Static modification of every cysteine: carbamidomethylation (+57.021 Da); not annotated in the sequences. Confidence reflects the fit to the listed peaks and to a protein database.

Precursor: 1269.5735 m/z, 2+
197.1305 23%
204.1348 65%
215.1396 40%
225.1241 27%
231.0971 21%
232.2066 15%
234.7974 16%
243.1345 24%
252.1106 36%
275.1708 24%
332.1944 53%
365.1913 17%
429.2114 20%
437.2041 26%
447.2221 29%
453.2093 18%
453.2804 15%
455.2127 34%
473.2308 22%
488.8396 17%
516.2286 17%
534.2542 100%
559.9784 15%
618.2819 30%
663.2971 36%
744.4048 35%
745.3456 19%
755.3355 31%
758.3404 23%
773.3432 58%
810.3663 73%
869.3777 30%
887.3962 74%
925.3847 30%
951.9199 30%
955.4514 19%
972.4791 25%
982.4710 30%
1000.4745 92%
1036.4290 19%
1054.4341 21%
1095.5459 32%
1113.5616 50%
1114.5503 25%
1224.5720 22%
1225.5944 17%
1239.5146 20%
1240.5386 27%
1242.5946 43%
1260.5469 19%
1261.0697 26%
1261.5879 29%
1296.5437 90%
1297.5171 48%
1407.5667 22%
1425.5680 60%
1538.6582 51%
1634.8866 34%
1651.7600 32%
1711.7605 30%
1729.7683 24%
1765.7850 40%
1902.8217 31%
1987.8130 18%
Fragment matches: 204.1348 (y2) | 215.1396 (a2) | 225.1241 (b2-H2O) | 231.0971 (int ET) | 243.1345 (b2) | 252.1106 (int HN) | 275.1708 (y3) | 332.1944 (y4) | 365.1913 (int HNL) | 429.2114 (y5-H2O) | 447.2221 (y5) | 455.2127 (b4-H2O) | 473.2308 (b4) | 534.2542 (y6) | 618.2819 (b5-H2O) | 663.2971 (y7) | 755.3355 (b6-H2O) | 773.3432 (b6) | 810.3663 (y8) | 869.3777 (b7-H2O) | 887.3962 (b7) | 925.3847 (y9) | 951.9199 (y18++) | 972.4791 (a8) | 982.4710 (b8-H2O) | 1000.4745 (b8) | 1036.4290 (y10-H2O) | 1054.4341 (y10) | 1095.5459 (b9-H2O) | 1113.5616 (b9) | 1224.5720 (b10-H2O) | 1225.5944 (b10-NH3) | 1239.5146 (y12) | 1242.5946 (b10) | 1260.5469 (prec-H2O++) | 1261.0697 (prec-NH3++) | 1296.5437 (y13) | 1407.5667 (y14-H2O) | 1425.5680 (y14) | 1538.6582 (y15) | 1651.7600 (y16) | 1711.7605 (b15-NH3) | 1765.7850 (y17) | 1902.8217 (y18)
Ranking:
1. EIETYHNLLEGGQEDFESS[+27.9949]GAGK, 90%
Calculated monoisotopic mass: 2537.1194 Da
Precursor mass error: +5.1 ppm
Explained intensity: 78%
Protein's organism: Homo sapiens
Observed mass: 2537.132 Da
Order not fixed by the main ion series: E1-I2, E3-T4, G12-Q13, G22-K23

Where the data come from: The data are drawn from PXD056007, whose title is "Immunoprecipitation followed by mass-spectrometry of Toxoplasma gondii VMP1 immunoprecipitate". Sample origin: Toxoplasma gondii RH. The sample: strain: RH TIR1; material: tachyzoites grown in human foreskin fibroblasts; genotype: parental (RHTIR1); treatment: no auxin (IAA); time: 48 h post-infection; extract: anti-HA immunoprecipitate. Peptides were generated by digestion with trypsin. Fragment spectra were generated by HCD and measured on Q Exactive HF.